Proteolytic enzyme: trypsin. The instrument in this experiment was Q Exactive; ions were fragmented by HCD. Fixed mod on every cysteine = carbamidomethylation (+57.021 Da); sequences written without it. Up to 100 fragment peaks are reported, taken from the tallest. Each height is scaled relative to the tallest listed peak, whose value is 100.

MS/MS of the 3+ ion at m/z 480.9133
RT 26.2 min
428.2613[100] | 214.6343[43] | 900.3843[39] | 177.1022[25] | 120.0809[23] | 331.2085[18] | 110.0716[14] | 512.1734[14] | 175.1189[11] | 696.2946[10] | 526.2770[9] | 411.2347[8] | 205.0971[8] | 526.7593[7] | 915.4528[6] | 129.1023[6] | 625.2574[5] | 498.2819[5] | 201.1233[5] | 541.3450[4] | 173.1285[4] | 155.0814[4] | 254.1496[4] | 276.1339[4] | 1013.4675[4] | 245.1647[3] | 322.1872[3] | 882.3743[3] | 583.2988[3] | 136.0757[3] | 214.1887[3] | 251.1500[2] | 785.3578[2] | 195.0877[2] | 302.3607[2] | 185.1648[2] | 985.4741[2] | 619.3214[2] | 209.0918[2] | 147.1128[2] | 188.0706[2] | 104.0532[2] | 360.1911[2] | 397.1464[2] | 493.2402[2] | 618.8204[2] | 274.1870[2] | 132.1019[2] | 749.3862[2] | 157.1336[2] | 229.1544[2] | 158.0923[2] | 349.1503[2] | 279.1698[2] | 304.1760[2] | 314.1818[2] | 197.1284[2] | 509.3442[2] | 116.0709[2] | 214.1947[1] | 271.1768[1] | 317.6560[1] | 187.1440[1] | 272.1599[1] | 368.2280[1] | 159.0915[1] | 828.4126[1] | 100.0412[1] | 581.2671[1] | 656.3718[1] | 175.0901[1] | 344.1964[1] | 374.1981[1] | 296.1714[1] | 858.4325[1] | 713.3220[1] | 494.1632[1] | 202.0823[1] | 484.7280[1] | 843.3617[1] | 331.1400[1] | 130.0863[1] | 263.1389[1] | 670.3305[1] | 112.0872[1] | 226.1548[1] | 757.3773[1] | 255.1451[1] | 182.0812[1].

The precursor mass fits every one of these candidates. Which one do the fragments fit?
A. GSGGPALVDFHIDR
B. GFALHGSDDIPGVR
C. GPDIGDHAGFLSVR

GFALHGSDDIPGVR, choice B.

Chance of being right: 0.99
Marked peaks:
  110.0716 imm. H
  112.0872 imm. R-NH3
  120.0809 imm. F
  155.0814 int(PG)
  158.0923 y1-NH3+
  175.1189 y1+
  177.1022 a2+
  195.0877 int(HG)
  205.0971 b2+
  214.6343 y4++
  251.1500 int(LH)
  254.1496 int(PGV)
  271.1768 y5++
  274.1870 y2+
  276.1339 b3+
  314.1818 y3-NH3+
  322.1872 int(ALH)
  331.2085 y3+
  397.1464 int(HGSD)
  411.2347 y4-NH3+
  428.2613 y4+
  498.2819 a5+
  526.2770 b5+
  526.7593 y10++
  541.3450 y5+
  583.2988 b6+
  618.8204 y12++
  619.3214 y12++ M+1
  656.3718 y6+
  670.3305 b7+
  785.3578 b8+
  858.4325 y8+
  882.3743 b9-H2O+
  900.3843 b9+
  915.4528 y9+
  985.4741 a10+
  1013.4675 b10+